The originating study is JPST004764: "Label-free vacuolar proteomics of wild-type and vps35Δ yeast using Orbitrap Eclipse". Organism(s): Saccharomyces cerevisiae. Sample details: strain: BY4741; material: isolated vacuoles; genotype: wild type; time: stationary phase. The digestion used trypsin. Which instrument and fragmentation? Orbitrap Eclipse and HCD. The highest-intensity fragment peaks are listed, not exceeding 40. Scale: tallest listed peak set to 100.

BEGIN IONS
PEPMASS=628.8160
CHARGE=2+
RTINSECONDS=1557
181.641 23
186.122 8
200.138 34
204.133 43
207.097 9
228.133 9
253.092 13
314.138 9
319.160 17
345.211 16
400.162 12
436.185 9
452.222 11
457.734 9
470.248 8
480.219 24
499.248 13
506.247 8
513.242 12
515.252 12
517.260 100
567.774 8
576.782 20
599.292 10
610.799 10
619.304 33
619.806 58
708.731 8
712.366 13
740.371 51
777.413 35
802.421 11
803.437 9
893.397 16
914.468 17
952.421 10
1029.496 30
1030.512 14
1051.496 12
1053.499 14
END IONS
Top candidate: NIDHFIPTDGK
Estimated confidence: 0.99
Monoisotopic mass: 1255.6197 Da | Precursor error: -1.8 ppm | Share of listed intensity explained: 68% | Cleavages seen: 6 of 10 | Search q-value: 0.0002 | From protein: Endopolyphosphatase (PPN1, Q04119) | Location: 364-374
Fragment matches: {"y_2-18": 186.12, "a_2": 200.14, "y_2": 204.13, "b_2": 228.13, "internal-DH": 253.09, "y_3": 319.16, "internal-DHF": 400.16, "a_4": 452.22, "y_8^2+": 457.73, "b_4": 480.22, "y_5-18": 499.25, "y_9-18^2+": 506.25, "internal-IDHF": 513.24, "y_9^2+": 515.25, "y_5": 517.26, "p-18^2+": 619.81, "b_6": 740.37, "y_7": 777.41, "y_8": 914.47, "y_9": 1029.50, "b_9": 1053.50}